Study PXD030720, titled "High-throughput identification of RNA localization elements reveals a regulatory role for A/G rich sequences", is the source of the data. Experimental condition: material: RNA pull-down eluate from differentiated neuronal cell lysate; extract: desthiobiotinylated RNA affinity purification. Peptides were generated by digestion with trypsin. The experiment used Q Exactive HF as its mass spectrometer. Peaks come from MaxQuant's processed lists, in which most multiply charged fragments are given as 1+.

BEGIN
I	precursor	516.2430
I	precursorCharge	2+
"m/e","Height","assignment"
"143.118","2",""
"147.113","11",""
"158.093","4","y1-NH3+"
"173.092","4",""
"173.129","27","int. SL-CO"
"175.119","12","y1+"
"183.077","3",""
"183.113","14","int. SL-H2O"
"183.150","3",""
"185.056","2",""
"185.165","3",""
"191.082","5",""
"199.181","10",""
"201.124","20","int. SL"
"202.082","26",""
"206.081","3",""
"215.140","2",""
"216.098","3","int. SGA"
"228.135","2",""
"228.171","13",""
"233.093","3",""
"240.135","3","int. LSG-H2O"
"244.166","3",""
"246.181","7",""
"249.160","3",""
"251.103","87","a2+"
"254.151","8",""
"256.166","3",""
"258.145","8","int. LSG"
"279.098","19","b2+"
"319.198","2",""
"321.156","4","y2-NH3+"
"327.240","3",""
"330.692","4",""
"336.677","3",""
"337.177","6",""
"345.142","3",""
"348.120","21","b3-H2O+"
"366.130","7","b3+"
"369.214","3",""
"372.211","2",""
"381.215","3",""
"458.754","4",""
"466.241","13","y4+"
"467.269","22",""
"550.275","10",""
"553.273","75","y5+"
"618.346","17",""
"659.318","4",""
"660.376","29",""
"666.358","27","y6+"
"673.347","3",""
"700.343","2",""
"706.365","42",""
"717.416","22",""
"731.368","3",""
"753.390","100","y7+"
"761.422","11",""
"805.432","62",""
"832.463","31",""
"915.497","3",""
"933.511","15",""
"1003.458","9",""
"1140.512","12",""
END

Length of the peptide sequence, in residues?
Its length is 9 residues.

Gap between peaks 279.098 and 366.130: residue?
With a residue mass of 87.032, serine (S) matches the gap of 87.032.

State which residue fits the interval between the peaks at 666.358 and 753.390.
Observed 87.032, residue mass 87.032, matched to serine (S).

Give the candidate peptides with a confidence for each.
DYSLSGAYR
Chance of being right: 99%

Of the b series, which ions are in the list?
b2 and b3.